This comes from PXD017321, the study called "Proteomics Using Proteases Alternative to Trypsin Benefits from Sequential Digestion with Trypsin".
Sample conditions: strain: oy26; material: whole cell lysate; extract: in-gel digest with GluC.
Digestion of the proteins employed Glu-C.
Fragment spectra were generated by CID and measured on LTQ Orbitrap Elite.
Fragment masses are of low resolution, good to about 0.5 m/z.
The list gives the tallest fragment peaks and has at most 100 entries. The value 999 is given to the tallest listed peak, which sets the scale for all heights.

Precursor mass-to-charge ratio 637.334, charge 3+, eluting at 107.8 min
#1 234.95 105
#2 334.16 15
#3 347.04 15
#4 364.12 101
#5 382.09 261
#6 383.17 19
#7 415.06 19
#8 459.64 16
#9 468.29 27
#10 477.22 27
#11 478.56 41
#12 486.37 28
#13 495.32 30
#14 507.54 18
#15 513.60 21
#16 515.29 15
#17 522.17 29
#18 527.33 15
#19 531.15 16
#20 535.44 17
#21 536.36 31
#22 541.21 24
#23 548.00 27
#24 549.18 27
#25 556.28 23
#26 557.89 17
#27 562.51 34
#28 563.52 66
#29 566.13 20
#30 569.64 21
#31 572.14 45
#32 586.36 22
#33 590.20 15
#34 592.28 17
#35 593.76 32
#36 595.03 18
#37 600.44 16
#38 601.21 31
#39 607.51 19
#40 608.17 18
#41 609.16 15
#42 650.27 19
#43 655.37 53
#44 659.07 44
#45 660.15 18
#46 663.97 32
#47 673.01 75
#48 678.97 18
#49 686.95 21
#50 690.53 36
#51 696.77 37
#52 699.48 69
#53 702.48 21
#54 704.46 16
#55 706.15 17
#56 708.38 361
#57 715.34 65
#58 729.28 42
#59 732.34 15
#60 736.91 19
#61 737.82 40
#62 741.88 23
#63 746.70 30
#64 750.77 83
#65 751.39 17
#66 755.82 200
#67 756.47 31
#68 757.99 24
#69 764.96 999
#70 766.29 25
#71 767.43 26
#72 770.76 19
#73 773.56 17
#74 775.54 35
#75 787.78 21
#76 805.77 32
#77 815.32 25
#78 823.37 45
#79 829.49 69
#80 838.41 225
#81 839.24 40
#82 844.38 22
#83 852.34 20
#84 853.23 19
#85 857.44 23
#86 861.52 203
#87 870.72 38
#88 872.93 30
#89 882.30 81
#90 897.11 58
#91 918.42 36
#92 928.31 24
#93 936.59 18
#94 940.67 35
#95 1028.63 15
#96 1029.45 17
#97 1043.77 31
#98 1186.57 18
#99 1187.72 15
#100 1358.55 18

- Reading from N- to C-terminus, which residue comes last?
  E (glutamate).

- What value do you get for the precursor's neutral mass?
  Result 1908.980 Da; calc: (m/z − 1.00728) × 3.

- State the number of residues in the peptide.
  Residues: 19.

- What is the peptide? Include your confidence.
  1. VAGDGTTTATVLTRAIFSE (firm, 99%)

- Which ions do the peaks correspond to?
  * 234.95 = y2+
* 364.12 = y3-H2O+
* 382.09 = y3+
* 383.17 = y3+ iso1
* 477.22 = y4-H2O+
* 495.32 = y4+
* 566.13 = y5+
* 673.01 = b14++
* 708.38 = b15++
* 755.82 = y14++ or b16-H2O++
* 764.96 = b16++
* 823.37 = y7+
* 838.41 = b17++
* 861.52 = y17-H2O++
* 882.30 = b18++
* 918.42 = y8-H2O+